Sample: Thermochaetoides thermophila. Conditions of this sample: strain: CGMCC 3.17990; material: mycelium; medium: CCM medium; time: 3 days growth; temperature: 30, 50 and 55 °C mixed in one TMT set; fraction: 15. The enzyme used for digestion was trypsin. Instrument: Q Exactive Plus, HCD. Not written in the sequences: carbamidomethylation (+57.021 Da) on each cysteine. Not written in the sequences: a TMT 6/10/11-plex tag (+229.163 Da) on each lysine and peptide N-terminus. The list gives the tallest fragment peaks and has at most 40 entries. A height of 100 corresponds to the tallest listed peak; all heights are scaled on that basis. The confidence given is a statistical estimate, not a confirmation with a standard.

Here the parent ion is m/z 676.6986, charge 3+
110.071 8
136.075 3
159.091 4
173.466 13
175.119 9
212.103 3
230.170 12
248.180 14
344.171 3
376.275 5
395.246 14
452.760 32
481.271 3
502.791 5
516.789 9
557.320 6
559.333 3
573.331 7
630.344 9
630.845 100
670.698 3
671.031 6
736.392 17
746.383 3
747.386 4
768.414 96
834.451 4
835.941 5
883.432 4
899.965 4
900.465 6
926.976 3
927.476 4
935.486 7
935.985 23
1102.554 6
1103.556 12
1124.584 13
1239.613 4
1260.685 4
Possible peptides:
1. SKDDGALDPNPVWR (confidence 99%)
Formula: C84[13C]8H144N22[15N]2O27
Calculated mass: 2027.0842 Da
Precursor mass error: -5.0 ppm
Intensity explained: 72%
Cleavages seen: 9 of 13
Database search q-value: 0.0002
Species: Chaetomium thermophilum
Order not shown by the fragments: S1-D3, P9-N10, P11-V12
Marked peaks:
110.071 8 unknown
136.075 3 unknown
159.091 4 immonium W
173.466 13 unknown
175.119 9 y1
212.103 3 int(PN)
230.170 12 cleaved tag
248.180 14 unknown
344.171 3 y2-NH3
376.275 5 unknown
395.246 14 b3++
452.760 32 b4++
481.271 3 b5++
502.791 5 unknown
516.789 9 b6++
557.320 6 y4
559.333 3 unknown
573.331 7 b7++
630.344 9 unknown
630.845 100 b8++
670.698 3 precursor-H2O+++
671.031 6 precursor-NH3+++
736.392 17 b10++
746.383 3 unknown
747.386 4 unknown
768.414 96 y6
834.451 4 b12++
835.941 5 unknown
883.432 4 y7
899.965 4 unknown
900.465 6 unknown
926.976 3 unknown
927.476 4 unknown
935.486 7 unknown
935.985 23 unknown
1102.554 6 unknown
1103.556 12 unknown
1124.584 13 y10
1239.613 4 y11
1260.685 4 b8